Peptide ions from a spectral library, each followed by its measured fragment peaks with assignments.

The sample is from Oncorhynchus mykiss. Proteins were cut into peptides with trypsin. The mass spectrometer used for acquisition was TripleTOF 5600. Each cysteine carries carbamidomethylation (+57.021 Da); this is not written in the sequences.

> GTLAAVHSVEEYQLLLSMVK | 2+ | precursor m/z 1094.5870
[219.0849,238],[225.0969,238] "int(HS)",[227.1736,181] "int(LL)",[237.1340,202] "int(VH)",[246.1815,388] "y2",[254.1505,675] "b3-H2O",[256.1662,131] "int(LAA)",[259.0932,139] "int(EE)",[272.1600,363] "b3",[276.1472,141],
[283.1392,295],[292.1308,420] "int(YQ)",[296.1973,140],[301.1576,359],[324.1705,238],[325.1819,127] "b4-H2O",[343.1996,464] "b4",[355.2350,141] "int(QLL)",[368.2281,225],[369.2092,168],
[377.2209,478] "y3",[379.2147,168],[382.2144,196],[386.2407,317] "a5",[396.2247,608] "b5-H2O",[397.2408,328],[400.2233,178],[403.1547,126],[405.2149,281] "int(YQL)",[414.2359,844] "b5",
[421.1721,167] "int(EYQ)",[453.2115,263] "int(HSVE)",[464.2540,942] "y4",[466.2415,183],[468.2837,212],[485.3053,240],[495.2960,401] "b6-H2O",[506.2742,197],[513.2911,210],[550.2095,126],
[577.3351,575] "y5",[582.2496,375],[590.2516,139],[600.3713,187],[605.3315,224],[620.3221,168],[622.3680,393] "a7",[623.3088,126],[632.3569,175] "b7-H2O",[650.3610,1000] "b7",
[663.2994,142],[681.3121,167],[690.4228,365] "y6",[693.3462,352] "b13^2",[693.8367,181],[709.3959,154] "a8",[718.3160,139],[719.3868,171] "b8-H2O",[736.3116,168],[737.3923,736] "b8",
[745.3239,224],[803.5026,197] "y7",[818.4562,477] "b9-H2O",[829.4346,156] "y14-H2O^2",[836.4593,326] "b9",[838.4554,226] "y14^2",[838.9407,195],[849.4004,224],[873.3815,392],[915.4183,141],
[931.5549,215] "y8",[958.4662,167],[962.4902,139],[965.5085,398] "b10",[968.4507,126],[986.4590,535],[1034.5394,154],[1040.5841,153],[1043.4723,131],[1086.5380,152],
[1099.5336,355],[1198.6306,133],[1212.6219,341],[1223.6237,199],[1223.6989,158],[1227.5911,369],[1239.6161,152] "b12-H2O",[1257.6101,687] "b12",[1257.6187,251],[1258.5905,183],
[1299.6445,216],[1352.7042,435] "y11",[1385.6724,717] "b13",[1412.6884,138],[1451.7920,337] "y12",[1453.7433,182],[1470.7502,139] "a14",[1480.7295,171] "b14-H2O",[1498.7561,638] "b14",[2170.1299,276]
Certainty: very strong

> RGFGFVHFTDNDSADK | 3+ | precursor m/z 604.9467
[212.0743,41],[213.1554,61],[219.1460,41],[226.1196,102],[239.1626,61],[257.1266,61],[258.1416,62],[262.1418,125] "y2",[285.1341,103],[311.1688,61],
[341.2181,83],[401.2150,311] "b7^2",[401.7108,83],[420.2042,164] "y4",[495.2879,82],[515.3144,104],[540.3080,144],[565.2906,343] "b5",[588.3332,123],[628.3495,125],
[636.3635,665] "a6",[637.3768,184],[649.2840,117] "y6",[664.3552,790] "b6",[697.3585,105],[697.8150,124],[740.8394,122] "b13^2",[741.3252,103],[744.3842,351],[791.3886,93],
[801.4109,351] "b7",[802.3814,143],[819.3980,146],[829.3538,122],[852.3856,83],[865.3659,291] "y8",[901.4684,61],[916.4256,61],[996.4576,256],[1003.4963,61],
[1012.4349,455] "y9",[1013.4252,103],[1014.4901,54],[1072.5062,102],[1073.4924,41],[1073.5530,63],[1084.4180,41],[1095.5250,43],[1096.5258,186],[1131.4578,41] "y10-H2O",
[1150.4833,41],[1164.5505,41] "b10",[1166.5974,42],[1174.5948,41],[1410.7472,22],[1794.8260,123],[1812.8501,1000] "p"
Certainty: very strong